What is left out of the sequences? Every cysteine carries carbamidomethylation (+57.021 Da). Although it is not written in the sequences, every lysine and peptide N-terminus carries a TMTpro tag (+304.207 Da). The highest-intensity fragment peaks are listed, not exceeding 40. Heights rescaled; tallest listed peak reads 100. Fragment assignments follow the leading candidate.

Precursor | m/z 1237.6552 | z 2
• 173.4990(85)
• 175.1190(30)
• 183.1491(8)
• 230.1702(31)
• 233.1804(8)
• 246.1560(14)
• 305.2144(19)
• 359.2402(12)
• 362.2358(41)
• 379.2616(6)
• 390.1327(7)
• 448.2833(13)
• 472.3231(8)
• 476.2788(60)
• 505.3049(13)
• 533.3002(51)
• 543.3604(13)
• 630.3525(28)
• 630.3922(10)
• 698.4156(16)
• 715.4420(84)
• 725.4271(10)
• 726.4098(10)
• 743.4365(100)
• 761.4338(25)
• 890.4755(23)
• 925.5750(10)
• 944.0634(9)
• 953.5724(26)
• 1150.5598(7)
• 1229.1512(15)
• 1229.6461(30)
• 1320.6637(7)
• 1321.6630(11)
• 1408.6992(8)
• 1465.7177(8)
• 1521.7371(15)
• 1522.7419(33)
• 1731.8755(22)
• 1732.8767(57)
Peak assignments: y_1 +R (175.12); y_2 +A (246.16); y_3 +L (359.24); y_4 +L (472.32); y_5 +A (543.36); y_6 +S (630.39); y_7 +M (761.43); y_8 +E (890.48); y_10 +ME (1150.56); y_12 +GL (1320.66); y_15 +GGS (1521.74); y_17 +PL (1731.88); b_1 +G (362.24); b_2 +N (476.28); b_3 +G (533.30); b_4 +P (630.35); b_5 +L (743.44); b_7 +PL (953.57); b_5-H2O (725.43); b_5-NH3 (726.41); a_2 (448.28); a_3 (505.30); a_5 (715.44); a_7 (925.58); parent-NH3++ (1229.15); internal-MEE (390.13); cleaved tag (305.21); parent-NH3++ isotope (1229.65)
Peptide: GNGPLPLGGSGLMEEMSALLAR (99%)
Formula: C100[13C]7H181N27[15N]2O33S2; Calculated mass: 2473.2994 Da; Error: -1.4 ppm; Explained intensity: 71%; Cleavages seen: 16 of 21; Protein: ENAH, actin regulator (Enah, A0A8I6GMP8); Precursor neutral mass: 2473.296 Da

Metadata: Sample from Rattus norvegicus. The digesting enzyme was trypsin. Mass spectrometer: Orbitrap Fusion. Fragmentation method: HCD.